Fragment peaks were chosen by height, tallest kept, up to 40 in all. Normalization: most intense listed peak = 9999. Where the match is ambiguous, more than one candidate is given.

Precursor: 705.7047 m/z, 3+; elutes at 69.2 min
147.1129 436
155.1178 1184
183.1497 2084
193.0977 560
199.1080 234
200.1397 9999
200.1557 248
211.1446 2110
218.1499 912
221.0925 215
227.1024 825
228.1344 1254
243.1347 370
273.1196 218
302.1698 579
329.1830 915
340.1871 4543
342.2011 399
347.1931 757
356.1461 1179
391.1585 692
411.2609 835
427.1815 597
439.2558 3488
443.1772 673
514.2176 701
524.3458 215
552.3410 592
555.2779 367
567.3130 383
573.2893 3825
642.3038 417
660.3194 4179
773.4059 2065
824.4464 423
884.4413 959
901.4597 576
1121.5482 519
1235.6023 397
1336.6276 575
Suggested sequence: [Carbamidomethyl]-GLPLEVITNGYQISPEEAK - medium, 70%
Neutral mass: 2114.092 Da
Peak assignments:
a2: 200.1397
int PLE: 340.1871
y6: 660.3194
y5: 573.2893
int PLEV: 439.2558
int LP: 211.1446
int LP-CO: 183.1497
y7: 773.4059
b2: 228.1344
int PEE: 356.1461
y8-NH3: 884.4413
y3-H2O: 329.1830
y2: 218.1499
int PE: 227.1024
y3: 347.1931
int SPEE: 443.1772
int PEEA: 427.1815
int PLEVI: 552.3410
y8: 901.4597
y12: 1336.6276
int GY-CO: 193.0977
y10: 1121.5482
y1: 147.1129
y6-H2O: 642.3038
int LEV: 342.2011
y11: 1235.6023
b5: 567.3130
int LE: 243.1347
y5-H2O: 555.2779
int PE-CO: 199.1080
int TNG: 273.1196
int GY: 221.0925

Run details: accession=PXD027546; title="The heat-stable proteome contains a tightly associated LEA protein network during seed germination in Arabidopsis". The origin of the sample is Arabidopsis thaliana. The study follows Arabidopsis seed germination over 72 hours, from dry seed through 24, 36, 48, 60 and 72 hours after imbibition. It focuses on the heat-stable proteome, including late embryogenesis abundant proteins, alongside primary metabolites. Three biological replicates per time point were used for proteomics. Recorded for this sample: strain: Col-0; genotype: wild type; extract: heat-stable protein fraction. Protein cleavage by trypsin. Instrument used: Q Exactive HF. Fragmentation used: HCD.